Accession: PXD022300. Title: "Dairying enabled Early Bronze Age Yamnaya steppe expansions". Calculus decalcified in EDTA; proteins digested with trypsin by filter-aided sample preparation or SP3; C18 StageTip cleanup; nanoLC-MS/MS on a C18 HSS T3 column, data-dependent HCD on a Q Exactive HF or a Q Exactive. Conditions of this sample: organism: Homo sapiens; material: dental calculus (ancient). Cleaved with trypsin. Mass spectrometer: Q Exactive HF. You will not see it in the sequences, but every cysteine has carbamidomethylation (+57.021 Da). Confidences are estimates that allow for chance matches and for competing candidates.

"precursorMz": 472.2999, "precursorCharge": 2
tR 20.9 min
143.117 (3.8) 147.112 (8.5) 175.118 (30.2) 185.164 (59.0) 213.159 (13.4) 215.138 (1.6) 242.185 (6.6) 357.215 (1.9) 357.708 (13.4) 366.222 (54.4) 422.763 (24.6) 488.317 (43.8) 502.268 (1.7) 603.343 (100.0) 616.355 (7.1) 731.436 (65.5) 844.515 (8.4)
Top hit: VIKN[Deamidated]SILR, 0.99
Chemical formula: C42H78N12O12
Calculated monoisotopic mass: 942.5862 Da
Error: -1.0 ppm
Order not fixed by the main ion series: S5-L7
Assignments:
175.118 → y1
185.164 → a2
213.159 → b2
242.185 → internal IK
357.215 → y6-H2O^2+
357.708 → y6-NH3^2+
366.222 → y6^2+
422.763 → y7^2+
488.317 → y4
603.343 → y5
731.436 → y6
844.515 → y7